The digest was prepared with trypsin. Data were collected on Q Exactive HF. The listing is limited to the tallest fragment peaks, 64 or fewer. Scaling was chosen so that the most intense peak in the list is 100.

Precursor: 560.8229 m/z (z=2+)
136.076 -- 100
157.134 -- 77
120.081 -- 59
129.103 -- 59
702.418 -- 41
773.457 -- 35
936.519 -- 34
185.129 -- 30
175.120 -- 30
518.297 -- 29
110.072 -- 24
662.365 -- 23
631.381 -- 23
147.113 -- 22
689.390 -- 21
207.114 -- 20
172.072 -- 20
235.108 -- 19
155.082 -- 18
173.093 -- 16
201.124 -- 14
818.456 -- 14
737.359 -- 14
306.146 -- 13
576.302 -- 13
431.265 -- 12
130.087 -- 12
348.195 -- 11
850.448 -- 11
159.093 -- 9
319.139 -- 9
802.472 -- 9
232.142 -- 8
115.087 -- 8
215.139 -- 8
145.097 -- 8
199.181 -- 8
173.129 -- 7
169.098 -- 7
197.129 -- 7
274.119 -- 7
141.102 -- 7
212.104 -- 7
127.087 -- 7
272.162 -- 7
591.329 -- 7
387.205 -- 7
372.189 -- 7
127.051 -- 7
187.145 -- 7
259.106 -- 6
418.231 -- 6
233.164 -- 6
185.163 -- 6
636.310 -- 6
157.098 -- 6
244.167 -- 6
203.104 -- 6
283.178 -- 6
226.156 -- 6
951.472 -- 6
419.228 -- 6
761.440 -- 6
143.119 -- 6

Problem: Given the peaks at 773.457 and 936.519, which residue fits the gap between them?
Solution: gap=163.062; residue=tyrosine (Y); residue mass=163.063

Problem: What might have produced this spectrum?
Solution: AIYAALSGNLK (firm, 99%)

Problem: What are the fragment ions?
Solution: [(147.113, "y1 +K"), (431.265, "y4 +GNL"), (518.297, "y5 +S"), (631.381, "y6 +L"), (702.418, "y7 +A"), (773.457, "y8 +A"), (936.519, "y9 +Y"), (185.129, "b2 +AI"), (348.195, "b3 +Y"), (419.228, "b4 +A"), (129.103, "y1-18"), (130.087, "y1-17"), (157.134, "a2"), (172.072, "int GN"), (173.129, "int LS-28"), (201.124, "int LS"), (207.114, "int YA-28"), (235.108, "int YA"), (259.106, "int SGN"), (272.162, "int ALS"), (306.146, "int YAA"), (372.189, "int LSGN"), (136.076, "Y immonium")]

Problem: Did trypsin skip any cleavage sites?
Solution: No, none.

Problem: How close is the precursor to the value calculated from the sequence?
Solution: The theoretical value, m/z 560.8217, yields a relative error of +2.2 ppm.

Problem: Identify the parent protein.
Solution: Nuclear pore complex protein Nup107 (NUP107, P57740), residues 426 to 436.

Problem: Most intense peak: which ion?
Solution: Identity of m/z 136.076: Y immonium - the immonium ion of tyrosine.